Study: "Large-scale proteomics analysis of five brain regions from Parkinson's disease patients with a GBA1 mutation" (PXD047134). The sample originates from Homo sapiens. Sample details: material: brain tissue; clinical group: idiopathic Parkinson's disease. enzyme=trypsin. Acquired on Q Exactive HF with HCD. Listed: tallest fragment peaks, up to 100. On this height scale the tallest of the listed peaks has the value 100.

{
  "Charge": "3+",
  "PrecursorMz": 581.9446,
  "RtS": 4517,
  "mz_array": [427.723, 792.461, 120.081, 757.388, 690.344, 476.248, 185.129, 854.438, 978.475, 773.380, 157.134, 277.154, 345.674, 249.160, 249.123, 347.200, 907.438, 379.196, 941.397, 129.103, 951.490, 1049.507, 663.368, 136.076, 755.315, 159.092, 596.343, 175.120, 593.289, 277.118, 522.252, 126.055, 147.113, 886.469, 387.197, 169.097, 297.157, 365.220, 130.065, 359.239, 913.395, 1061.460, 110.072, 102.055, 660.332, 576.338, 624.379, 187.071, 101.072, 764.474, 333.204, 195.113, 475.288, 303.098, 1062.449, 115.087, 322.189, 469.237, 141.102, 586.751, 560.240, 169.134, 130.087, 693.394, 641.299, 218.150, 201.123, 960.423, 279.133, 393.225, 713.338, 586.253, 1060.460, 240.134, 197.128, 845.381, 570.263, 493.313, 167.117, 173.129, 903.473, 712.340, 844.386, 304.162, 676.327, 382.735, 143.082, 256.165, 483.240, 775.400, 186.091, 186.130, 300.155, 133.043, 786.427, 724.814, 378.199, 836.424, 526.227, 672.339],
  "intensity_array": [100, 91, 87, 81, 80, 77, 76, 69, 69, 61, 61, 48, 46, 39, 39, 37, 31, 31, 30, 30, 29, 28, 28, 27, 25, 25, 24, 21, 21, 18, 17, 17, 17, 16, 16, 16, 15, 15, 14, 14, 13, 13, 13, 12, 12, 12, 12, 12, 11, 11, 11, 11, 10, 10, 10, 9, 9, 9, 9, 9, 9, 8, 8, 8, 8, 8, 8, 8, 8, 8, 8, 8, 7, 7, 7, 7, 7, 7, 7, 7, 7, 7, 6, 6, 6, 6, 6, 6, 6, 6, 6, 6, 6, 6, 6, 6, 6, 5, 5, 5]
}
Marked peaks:
- 147.113: y1
- 378.199: y4
- 522.252: y6
- 593.289: y7
- 690.344: y8
- 345.674: y8 2+
- 185.129: b2
- 322.189: b3
- 393.225: b4
- 755.315: b8
- 941.397: b9
- 129.103: y1-H2O
- 130.087: y1-NH3
- 672.339: y8-H2O
- 167.117: b2-H2O
- 157.134: a2
- 913.395: a9
- 110.072: Imm-H
- 159.092: Imm-W
Best hit: LAHACGSDWIPAGSSGSK
Confidence: 99%
Also possible: none
Chemical formula: C74H114N22O25S
Theoretical neutral mass: 1742.8046 Da
Precursor error: +4.2 ppm
Bonds covered: 10 of 17
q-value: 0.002
Protein's organism: Homo sapiens
Observed mass: 1742.812 Da